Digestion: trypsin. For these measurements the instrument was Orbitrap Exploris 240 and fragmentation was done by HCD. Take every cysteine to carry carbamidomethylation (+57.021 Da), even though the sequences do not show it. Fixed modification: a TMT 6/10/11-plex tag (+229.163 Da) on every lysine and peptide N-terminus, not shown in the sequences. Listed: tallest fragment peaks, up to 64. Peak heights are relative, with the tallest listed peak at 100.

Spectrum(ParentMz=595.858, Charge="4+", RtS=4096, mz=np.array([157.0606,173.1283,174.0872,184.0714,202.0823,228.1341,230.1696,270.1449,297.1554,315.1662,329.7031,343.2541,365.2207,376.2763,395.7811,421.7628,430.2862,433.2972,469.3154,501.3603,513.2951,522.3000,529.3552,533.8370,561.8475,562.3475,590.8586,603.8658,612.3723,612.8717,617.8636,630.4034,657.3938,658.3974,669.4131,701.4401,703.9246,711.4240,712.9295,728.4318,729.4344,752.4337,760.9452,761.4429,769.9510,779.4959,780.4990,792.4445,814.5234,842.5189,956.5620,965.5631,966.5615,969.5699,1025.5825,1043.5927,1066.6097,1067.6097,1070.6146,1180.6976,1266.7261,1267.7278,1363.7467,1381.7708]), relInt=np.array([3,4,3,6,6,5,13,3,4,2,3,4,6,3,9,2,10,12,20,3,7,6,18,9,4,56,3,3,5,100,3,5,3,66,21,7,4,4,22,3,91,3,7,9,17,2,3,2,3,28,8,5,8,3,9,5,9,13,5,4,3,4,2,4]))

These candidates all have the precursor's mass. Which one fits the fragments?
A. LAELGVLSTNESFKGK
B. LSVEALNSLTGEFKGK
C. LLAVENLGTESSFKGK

B

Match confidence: 0.99
What each peak is: y7++ at 612.8717, b5+ at 729.4344, b4+ at 658.3974, y6++ at 562.3475, b6+ at 842.5189, y9++ at 712.9295, y8++ at 669.4131, y4++ at 469.3154, b3+ at 529.3552, y10++ at 769.9510, intact tag at 230.1696, y2+ at 433.2972, b2+ at 430.2862, y10-NH3++ at 761.4429, b8-H2O+ at 1025.5825, y5++ at 533.8370, y3++ at 395.7811, b7+ at 956.5620, y10-H2O++ at 760.9452, a5+ at 701.4401, int NS at 202.0823, int NS-H2O at 184.0714, b14-H2O++ at 965.5631, a4+ at 630.4034, int LN at 228.1341, b8+ at 1043.5927, b5-H2O+ at 711.4240, y9-H2O++ at 703.9246, int LNS-H2O at 297.1554, b1+ at 343.2541, y7-H2O++ at 603.8658, a3+ at 501.3603, a6+ at 814.5234, y1+ at 376.2763, int NS-CO at 174.0872, int LNS at 315.1662